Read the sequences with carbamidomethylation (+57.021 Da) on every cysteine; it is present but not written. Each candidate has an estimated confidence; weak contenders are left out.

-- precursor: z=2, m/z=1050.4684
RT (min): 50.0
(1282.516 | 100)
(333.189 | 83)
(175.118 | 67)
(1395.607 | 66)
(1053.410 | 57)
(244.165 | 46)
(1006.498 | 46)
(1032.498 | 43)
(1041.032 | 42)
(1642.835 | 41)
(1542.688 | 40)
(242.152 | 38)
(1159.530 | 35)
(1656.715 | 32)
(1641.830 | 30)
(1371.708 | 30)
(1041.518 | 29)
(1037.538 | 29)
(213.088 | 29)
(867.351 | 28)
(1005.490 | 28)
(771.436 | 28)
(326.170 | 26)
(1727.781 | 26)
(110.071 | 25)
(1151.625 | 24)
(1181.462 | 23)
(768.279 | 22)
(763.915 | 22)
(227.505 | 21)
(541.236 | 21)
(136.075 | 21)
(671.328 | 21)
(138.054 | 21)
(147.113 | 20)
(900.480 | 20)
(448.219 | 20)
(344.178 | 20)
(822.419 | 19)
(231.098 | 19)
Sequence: GALMANFLTQGEVCCN[Deamidated]GTR, probability 99%
Chemical formula: C85H138N26O30S3
Precursor mass error: -0.6 ppm
Intensity explained: 46%
Cleavages seen: 13 of 18
Source protein: 4-trimethylaminobutyraldehyde dehydrogenase (ALDH9A1, Q2KJH9)
Protein positions: 275-293
Species: Bos taurus
Observed mass: 2098.922 Da
Labelled peaks:
175.118: y1
333.189: y3
448.219: y4
768.279: y6
867.351: y7
1053.410: y9
1181.462: y10
1282.516: y11
1395.607: y12
1542.688: y13
1656.715: y14
1727.781: y15
242.152: b3
541.236: b6-NH3

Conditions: Organism(s): Bos taurus. The sample: strain: Holstein; material: rumen epithelium. The sample was digested using trypsin. The measurements used Q Exactive HF as the mass spectrometer and HCD for fragmentation.